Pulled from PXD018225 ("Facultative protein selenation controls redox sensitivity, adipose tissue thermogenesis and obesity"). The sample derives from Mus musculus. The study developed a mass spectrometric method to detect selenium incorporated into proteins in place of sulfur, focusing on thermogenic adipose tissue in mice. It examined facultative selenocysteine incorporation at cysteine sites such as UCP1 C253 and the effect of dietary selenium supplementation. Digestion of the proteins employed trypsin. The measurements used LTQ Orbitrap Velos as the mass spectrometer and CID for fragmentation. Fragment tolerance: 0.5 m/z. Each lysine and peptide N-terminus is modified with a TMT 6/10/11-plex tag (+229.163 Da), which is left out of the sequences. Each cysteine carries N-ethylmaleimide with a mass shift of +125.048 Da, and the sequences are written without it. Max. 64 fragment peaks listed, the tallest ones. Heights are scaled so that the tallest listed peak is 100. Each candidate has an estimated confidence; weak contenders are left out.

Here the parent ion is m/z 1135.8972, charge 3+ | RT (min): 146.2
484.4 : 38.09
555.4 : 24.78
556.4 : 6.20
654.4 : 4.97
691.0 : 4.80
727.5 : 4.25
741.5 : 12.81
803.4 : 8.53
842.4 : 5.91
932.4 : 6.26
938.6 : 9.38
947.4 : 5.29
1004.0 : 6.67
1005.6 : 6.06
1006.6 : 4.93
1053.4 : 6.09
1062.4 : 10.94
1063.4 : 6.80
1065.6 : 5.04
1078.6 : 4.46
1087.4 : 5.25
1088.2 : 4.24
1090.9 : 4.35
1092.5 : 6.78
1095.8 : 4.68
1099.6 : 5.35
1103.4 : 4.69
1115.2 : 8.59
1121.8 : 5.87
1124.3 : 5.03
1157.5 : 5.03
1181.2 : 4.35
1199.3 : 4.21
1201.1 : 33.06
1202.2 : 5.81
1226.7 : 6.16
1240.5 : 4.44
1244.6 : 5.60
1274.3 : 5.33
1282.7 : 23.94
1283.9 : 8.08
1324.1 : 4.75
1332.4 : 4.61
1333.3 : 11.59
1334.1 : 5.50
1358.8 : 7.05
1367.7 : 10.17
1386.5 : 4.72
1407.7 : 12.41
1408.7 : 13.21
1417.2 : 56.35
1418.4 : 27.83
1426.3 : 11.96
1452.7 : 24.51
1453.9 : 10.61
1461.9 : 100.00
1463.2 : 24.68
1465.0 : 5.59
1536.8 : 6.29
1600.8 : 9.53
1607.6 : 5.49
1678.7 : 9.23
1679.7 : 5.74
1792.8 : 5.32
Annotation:
| m/z | ion |
|---|---|
| 484.4 | y4 |
| 555.4 | y5 |
| 556.4 | y5 M+1 |
| 654.4 | y6 |
| 741.5 | y7 |
| 803.4 | b5 |
| 932.4 | b6 |
| 938.6 | b15-H2O++ |
| 1004.0 | b16-H2O++ |
| 1005.6 | y9 |
| 1006.6 | y9 M+1 |
| 1062.4 | b17++ |
| 1115.2 | y20++ |
| 1201.1 | b19++ |
| 1282.7 | y11 |
| 1283.9 | y11 M+1 |
| 1324.1 | b21-H2O++ |
| 1333.3 | b21++ |
| 1358.8 | y24++ |
| 1367.7 | b22-H2O++ |
| 1407.7 | b10 |
| 1408.7 | b10 M+1 |
| 1417.2 | b23-H2O++ |
| 1426.3 | b23++ |
| 1452.7 | b24-H2O++ |
| 1461.9 | b24++ |
| 1536.8 | b11 |
| 1792.8 | b14 |
Peptide matches:
1) NQAFIEMNTEEAANTMVNYYTSVAPVLR: 0.99
Modified residues: only the fixed ones | Elemental formula: C146[13C]4H234N37[15N]O48S2 | Monoisotopic mass: 3404.6584 Da | Error: +3.3 ppm | Explained intensity: 66% | Backbone bonds with an ion: 13 of 27 | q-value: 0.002 | Taxon: Mus musculus | Residues whose order the peaks leave open: N1-F4, M7-N8, T9-E10, A12-N14, T15-V17, N18-Y19, Y20-T21, P25-R28